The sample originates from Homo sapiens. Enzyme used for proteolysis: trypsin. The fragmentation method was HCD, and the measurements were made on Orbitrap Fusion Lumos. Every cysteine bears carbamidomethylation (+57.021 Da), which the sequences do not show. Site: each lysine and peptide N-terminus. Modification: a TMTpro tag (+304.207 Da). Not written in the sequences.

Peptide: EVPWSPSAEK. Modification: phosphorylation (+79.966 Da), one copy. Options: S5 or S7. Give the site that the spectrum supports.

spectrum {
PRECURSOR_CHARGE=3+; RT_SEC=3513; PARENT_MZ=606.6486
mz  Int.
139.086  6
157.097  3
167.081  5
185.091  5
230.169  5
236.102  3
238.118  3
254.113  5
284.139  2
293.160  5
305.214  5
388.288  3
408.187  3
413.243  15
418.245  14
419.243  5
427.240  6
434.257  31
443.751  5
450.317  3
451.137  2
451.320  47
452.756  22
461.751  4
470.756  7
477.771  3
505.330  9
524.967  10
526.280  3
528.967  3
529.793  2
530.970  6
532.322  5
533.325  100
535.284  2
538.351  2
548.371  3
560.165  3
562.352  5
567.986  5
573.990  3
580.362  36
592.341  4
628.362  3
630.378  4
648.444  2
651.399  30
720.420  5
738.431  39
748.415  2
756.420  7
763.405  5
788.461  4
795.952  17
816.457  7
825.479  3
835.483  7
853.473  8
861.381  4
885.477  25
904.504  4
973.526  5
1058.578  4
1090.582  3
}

It is S5, and not S7, that fits y5 2+ at 418.245, y4 at 738.431 and y5 at 835.483. The site is S5: EVPWS[Phospho]PSAEK.

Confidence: firm, 99%
Matched peaks: 533.325: b2 | 451.320: y1 | 738.431: y4 | 580.362: y2 | 434.257: b1 | 651.399: y3 | 885.477: b5-H3PO4 | 452.756: y6-H3PO4 2+ | 418.245: y5 2+ | 505.330: a2 | 816.457: b4 | 835.483: y5 | 167.081: int PS-H2O | 720.420: y4-H2O | 185.091: int PS | 305.214: intact tag | 562.352: y2-H2O | 788.461: a4 | 904.504: y6-H3PO4 | 630.378: b3 | 573.990: prec-H3PO4 3+ | 157.097: int PS-CO | 1090.582: y7-H3PO4 | 284.139: int PW | 451.137: int PWS[Phospho]